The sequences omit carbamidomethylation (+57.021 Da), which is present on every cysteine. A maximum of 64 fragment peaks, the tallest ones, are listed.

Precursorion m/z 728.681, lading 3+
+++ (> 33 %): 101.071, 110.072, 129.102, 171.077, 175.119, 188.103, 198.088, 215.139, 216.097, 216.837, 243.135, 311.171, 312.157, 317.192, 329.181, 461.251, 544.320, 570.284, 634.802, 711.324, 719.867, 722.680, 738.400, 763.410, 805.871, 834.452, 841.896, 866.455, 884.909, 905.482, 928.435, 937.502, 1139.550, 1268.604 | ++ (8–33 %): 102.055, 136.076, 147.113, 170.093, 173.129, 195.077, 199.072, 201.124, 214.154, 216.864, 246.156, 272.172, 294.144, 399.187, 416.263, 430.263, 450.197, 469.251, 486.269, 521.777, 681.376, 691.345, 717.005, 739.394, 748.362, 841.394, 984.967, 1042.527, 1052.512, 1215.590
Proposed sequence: QSLSSADNLESDAQGHQVAAR (99%)
Calculated monoisotopic mass: 2183.0203 Da; Cleavages seen: 19 of 20; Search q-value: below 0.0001; From protein: Brefeldin A-inhibited guanine nucleotide-exchange protein 2 (ARFGEF2, Q9Y6D5); Organism: Homo sapiens; Neutral mass: 2183.021 Da; Order not fixed by the main ion series: Q1-S2
Ions assigned: 175.12: y1; 246.16: y2; 317.19: y3; 416.26: y4; 544.32: y5; 681.38: y6; 738.40: y7; 866.46: y8; 937.50: y9; 469.25: y9++; 1052.51: y10; 1139.55: y11; 570.28: y11++; 1268.60: y12; 634.80: y12++; 691.35: y13++; 748.36: y14++; 805.87: y15++; 841.39: y16++; 884.91: y17++; 928.44: y18++; 984.97: y19++; 216.10: b2; 329.18: b3; 198.09: b2-H2O; 199.07: b2-NH3; 311.17: b3-H2O; 312.16: b3-NH3; 399.19: b4-NH3; 101.07: a1; 188.10: a2; 722.68: p-H2O+++; 173.13: int(SL-CO); 201.12: int(SL); 215.14: int(LE-CO); 243.14: int(LE); 102.06: Imm-E; 110.07: Imm-H; 841.90: y16++ M+1

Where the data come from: Sample from Homo sapiens. Sample details: material: brain tissue; clinical group: control. Digest: trypsin. Recorded with HCD fragmentation (instrument: Q Exactive HF).